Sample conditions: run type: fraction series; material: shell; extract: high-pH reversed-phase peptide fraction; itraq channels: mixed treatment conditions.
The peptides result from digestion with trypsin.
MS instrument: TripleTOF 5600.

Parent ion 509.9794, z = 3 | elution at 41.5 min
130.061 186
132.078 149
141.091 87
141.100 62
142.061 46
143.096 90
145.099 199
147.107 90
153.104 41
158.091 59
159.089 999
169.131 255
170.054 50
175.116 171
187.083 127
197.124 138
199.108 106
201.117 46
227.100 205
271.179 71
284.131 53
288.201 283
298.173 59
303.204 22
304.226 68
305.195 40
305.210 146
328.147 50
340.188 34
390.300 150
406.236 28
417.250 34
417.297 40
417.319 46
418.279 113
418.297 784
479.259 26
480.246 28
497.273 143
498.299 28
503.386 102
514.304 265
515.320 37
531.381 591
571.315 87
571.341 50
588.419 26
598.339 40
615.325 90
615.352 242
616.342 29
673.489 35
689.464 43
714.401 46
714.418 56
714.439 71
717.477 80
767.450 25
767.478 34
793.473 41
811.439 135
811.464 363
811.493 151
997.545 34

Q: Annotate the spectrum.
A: imm. W (159.09), b1 (418.30), b2 (531.38), y7 (811.46), y2 (288.20), y4 (514.30), y5 (615.35), internal PE (227.10), y1 (175.12), a1 (390.30), tag ion (305.21), y4-NH3 (497.27), internal TP (199.11), a2 (503.39), y2-NH3 (271.18), y1-NH3 (158.09), y6 (714.42), internal TPE (328.15), a3 (689.46), y3 (417.25), internal PEI (340.19), y8 (997.55), y7²⁺ (406.24)

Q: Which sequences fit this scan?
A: {"[+304.2054]-ILWPVTPEIR": 0.99}

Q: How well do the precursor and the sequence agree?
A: The error is +2.4 ppm relative to the theoretical m/z of 509.9782.